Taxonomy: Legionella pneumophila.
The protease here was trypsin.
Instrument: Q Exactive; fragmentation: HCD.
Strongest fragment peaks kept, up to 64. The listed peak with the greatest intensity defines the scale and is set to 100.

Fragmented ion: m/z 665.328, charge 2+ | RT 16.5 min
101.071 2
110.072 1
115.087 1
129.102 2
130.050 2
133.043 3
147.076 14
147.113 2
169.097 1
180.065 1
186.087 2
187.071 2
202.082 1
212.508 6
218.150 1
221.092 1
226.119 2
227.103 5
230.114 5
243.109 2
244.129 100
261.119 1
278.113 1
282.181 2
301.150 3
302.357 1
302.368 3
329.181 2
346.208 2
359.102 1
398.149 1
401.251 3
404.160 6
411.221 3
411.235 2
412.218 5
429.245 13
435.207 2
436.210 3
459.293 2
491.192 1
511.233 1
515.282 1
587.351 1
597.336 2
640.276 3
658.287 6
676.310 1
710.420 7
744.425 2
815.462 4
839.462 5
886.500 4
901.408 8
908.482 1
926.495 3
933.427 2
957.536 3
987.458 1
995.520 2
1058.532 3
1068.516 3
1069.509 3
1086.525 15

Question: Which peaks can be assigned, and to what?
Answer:
147.076	y1
244.129	y2
404.160	y3
491.192	y4
901.408	y8
429.245	b4
597.336	b6
710.420	b7
839.462	b8
926.495	b9
1086.525	b10
130.050	y1-NH3
226.119	y2-H2O
227.103	y2-NH3
411.235	b4-H2O
412.218	b4-NH3
908.482	b9-H2O
1068.516	b10-H2O
401.251	a4
1058.532	a10
169.097	PA internal
202.082	SN internal
282.181	PAL internal
301.150	SNV internal
411.221	PALE internal
658.287	PALESC(cam) internal
101.071	imm Q
133.043	imm C(cam)

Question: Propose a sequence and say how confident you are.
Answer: KSNVPALESC(cam)PQ
Assignment confidence: very strong, 99%